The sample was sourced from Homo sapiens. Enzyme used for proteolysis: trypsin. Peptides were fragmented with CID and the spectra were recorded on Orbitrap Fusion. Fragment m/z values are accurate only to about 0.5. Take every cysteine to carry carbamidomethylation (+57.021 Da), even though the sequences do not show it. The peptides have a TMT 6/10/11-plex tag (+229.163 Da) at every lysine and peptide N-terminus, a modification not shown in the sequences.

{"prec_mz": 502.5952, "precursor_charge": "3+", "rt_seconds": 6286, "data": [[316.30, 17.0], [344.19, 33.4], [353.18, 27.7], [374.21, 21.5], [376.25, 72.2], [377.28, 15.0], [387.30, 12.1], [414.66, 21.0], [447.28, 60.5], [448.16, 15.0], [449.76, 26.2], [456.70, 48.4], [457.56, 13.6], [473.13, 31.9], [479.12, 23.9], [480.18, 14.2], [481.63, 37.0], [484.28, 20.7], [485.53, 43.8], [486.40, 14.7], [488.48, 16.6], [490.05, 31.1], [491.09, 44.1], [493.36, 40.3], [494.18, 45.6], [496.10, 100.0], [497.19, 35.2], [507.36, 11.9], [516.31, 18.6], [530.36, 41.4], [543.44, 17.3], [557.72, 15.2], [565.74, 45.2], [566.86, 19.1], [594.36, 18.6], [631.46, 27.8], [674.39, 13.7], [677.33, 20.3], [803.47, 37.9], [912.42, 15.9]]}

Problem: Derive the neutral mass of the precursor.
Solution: It is 1504.764 Da, since (m/z − 1.00728) × 3 gives that value.

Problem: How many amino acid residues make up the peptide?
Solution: 9 residues long.

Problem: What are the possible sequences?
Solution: SGFEDM(+15.99)FAK
How sure: 99%

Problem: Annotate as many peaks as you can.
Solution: y1 = 376.25; y2 = 447.28; y3 = 594.36; b2 = 374.21; b6 = 912.42; b6^2 = 456.70; b7^2 = 530.36; b8^2 = 565.74; y6^2 or a3 = 493.36; y1 M+1 = 377.28; y2 M+1 = 448.16